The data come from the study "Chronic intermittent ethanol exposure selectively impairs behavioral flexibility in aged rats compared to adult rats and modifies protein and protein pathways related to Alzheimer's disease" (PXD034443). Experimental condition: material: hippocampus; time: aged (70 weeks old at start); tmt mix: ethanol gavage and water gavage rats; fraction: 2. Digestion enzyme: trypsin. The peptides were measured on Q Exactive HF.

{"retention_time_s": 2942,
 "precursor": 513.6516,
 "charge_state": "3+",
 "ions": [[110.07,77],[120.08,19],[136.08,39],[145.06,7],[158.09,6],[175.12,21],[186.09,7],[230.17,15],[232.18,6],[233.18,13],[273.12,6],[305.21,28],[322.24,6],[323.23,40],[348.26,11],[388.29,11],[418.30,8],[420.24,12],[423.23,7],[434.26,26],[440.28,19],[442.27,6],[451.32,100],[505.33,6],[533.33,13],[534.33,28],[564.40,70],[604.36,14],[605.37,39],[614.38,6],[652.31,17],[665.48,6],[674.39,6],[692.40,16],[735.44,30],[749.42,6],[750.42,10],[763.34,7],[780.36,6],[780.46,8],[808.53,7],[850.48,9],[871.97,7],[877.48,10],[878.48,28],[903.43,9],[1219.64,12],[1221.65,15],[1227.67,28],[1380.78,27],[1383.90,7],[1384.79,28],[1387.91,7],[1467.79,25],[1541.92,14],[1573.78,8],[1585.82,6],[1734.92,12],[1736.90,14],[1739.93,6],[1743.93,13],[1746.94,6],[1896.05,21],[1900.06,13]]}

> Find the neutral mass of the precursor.
The value is 1537.933 Da, the product of (m/z − 1.00728) and 3.

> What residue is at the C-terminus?
Lysine, symbol K.

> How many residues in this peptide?
9 amino acid residues.

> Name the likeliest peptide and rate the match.
[+304.2071]-EVASGQVLK[+304.2071]
How sure: very likely

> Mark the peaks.
273.12 -> int(SGQ), 305.21 -> whole tag, 434.26 -> b1, 451.32 -> y1, 505.33 -> a2, 533.33 -> b2, 564.40 -> y2, 604.36 -> b3

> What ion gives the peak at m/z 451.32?
The signal at m/z 451.32 corresponds to y1, namely the last residue (K), charge 1+.

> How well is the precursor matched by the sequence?
Using the theoretical m/z of 513.6514, one obtains an error of +0.3 ppm.